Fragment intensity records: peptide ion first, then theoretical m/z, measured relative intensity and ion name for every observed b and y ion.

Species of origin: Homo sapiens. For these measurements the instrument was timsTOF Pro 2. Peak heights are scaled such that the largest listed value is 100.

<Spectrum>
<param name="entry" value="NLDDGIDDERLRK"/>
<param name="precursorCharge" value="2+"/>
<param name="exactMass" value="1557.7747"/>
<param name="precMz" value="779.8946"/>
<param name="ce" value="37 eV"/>
<Mz>572.399 628.294 701.442 743.321 816.469</Mz>
<rel>36 21 100 17 74</rel>
<annotation>"y4" "b6" "y5" "b7" "y6"</annotation>
</Spectrum>

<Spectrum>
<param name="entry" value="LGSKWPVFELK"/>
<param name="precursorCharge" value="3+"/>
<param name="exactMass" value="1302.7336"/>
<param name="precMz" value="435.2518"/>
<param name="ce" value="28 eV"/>
<Mz>386.240 458.258 536.308 635.376 732.429 918.508</Mz>
<rel>31 47 47 29 100 55</rel>
<annotation>"b4" "b8++" "y4" "y5" "y6" "y7"</annotation>
</Spectrum>

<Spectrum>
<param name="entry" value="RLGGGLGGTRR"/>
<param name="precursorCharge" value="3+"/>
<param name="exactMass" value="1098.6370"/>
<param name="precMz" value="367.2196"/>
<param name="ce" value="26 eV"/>
<Mz>327.214 384.235 415.733 432.268 441.257 472.275 546.311 554.341 611.362 769.432 830.459</Mz>
<rel>30 67 100 13 63 56 14 74 13 26 11</rel>
<annotation>"b3" "b4" "y9++" "y3" "b5" "y10++" "y5" "b6" "b7" "b9" "y9"</annotation>
</Spectrum>

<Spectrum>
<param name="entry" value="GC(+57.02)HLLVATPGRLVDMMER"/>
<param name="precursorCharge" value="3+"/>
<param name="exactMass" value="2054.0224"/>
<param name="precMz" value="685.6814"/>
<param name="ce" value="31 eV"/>
<Mz>304.162 355.118 426.723 468.202 566.242 581.286 581.811 602.302 638.353 652.826 680.355 681.269 688.345 737.879 745.401 780.338 794.421 850.963 852.440 893.422 919.492</Mz>
<rel>28 23 18 7 28 36 18 61 24 39 41 16 55 100 21 20 64 50 38 9 34</rel>
<annotation>"y2" "b3" "b8++" "b4" "y4" "b5" "b11++" "y10++" "b12++" "y11++" "b6" "y5" "y12++" "y13++" "b14++" "y6" "y14++" "y15++" "b8" "y7" "y16++"</annotation>
</Spectrum>

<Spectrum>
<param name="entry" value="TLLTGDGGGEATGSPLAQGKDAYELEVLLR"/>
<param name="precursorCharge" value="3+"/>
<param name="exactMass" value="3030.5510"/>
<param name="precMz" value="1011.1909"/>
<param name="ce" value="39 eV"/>
<Mz>215.139 288.203 401.287 429.271 500.355 601.319 658.341 703.388 767.417 802.936 901.426 908.004 972.463 980.031 1030.555 1034.588 1066.073 1073.511 1187.616 1202.087 1216.127 1273.640 1302.151 1316.143 1352.675 1409.217 1429.227</Mz>
<rel>66 84 56 100 13 55 49 15 50 38 12 52 13 66 49 12 68 27 28 13 35 13 46 43 34 16 56</rel>
<annotation>"b2" "y2" "y3" "b4" "y4" "b6" "b7" "y12++" "y13++" "y14++" "b10" "y16++" "b11" "y18++" "y19++" "y8" "y20++" "b12" "y23++" "b25++" "y24++" "y25++" "y26++" "b27++" "y27++" "y28++" "b29++"</annotation>
</Spectrum>

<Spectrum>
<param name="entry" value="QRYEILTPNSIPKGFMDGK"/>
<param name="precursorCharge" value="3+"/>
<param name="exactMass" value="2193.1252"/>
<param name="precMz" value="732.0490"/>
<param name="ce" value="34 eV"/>
<Mz>204.134 299.139 319.161 402.224 440.223 448.230 450.202 452.748 496.765 501.274 540.281 558.296 577.273 597.270 597.303 601.812 645.829 654.292 690.357 696.353 706.880 752.895 782.387 803.441 809.437 872.973 879.439 904.489 992.523 996.006 1024.517 1079.555 1115.584 1193.598 1202.616 1290.651 1315.700 1504.783</Mz>
<rel>53 31 29 71 59 7 16 27 40 27 23 14 31 7 7 24 59 12 50 29 30 34 16 33 18 16 100 85 16 27 7 15 27 13 30 7 6 17</rel>
<annotation>"y2" "y5++" "y3" "b6++" "y8++" "b3" "y4" "b7++" "y9++" "b8++" "y10++" "b9++" "b4" "y5" "y11++" "b10++" "y12++" "y6" "b5" "y13++" "b12++" "y14++" "y7" "b6" "y15++" "b15++" "y8" "b7" "y9" "b17++" "b18++" "y10" "b9" "y11" "b10" "y12" "b11" "y14"</annotation>
</Spectrum>

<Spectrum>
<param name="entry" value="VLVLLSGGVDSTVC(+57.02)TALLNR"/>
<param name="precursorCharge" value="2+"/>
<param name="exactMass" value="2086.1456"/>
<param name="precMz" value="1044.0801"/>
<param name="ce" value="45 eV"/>
<Mz>213.160 289.162 312.228 402.246 425.312 515.330 538.396 586.367 625.428 682.450 687.415 739.471 838.540 847.445 946.514 1040.599 1047.562 1134.594 1249.620 1348.689 1405.710 1462.732 1549.764 1662.848 1685.914</Mz>
<rel>69 15 43 34 43 31 100 17 43 43 74 31 15 43 17 15 40 49 32 40 37 40 74 37 18</rel>
<annotation>"b2" "y2" "b3" "y3" "b4" "y4" "b5" "y5" "b6" "b7" "y6" "b8" "b9" "y7" "y8" "b11" "y9" "y10" "y11" "y12" "y13" "y14" "y15" "y16" "b17"</annotation>
</Spectrum>

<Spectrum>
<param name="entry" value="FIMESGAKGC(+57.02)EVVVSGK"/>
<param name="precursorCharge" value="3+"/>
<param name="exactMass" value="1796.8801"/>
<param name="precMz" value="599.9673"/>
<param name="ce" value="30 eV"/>
<Mz>291.166 390.235 489.303 588.372 595.814 639.330 703.851 769.371 825.913 877.445 934.466</Mz>
<rel>55 68 79 24 100 78 29 48 40 60 37</rel>
<annotation>"y3" "y4" "y5" "y6" "y12++" "y13++" "y14++" "y15++" "y16++" "y8" "y9"</annotation>
</Spectrum>

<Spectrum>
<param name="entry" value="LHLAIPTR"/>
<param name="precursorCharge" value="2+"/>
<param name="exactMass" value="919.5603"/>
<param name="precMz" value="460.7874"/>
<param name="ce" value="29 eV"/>
<Mz>251.150 364.234 373.219 435.271 486.303 557.341 670.425 807.484</Mz>
<rel>84 31 27 4 24 68 100 5</rel>
<annotation>"b2" "b3" "y3" "b4" "y4" "y5" "y6" "y7"</annotation>
</Spectrum>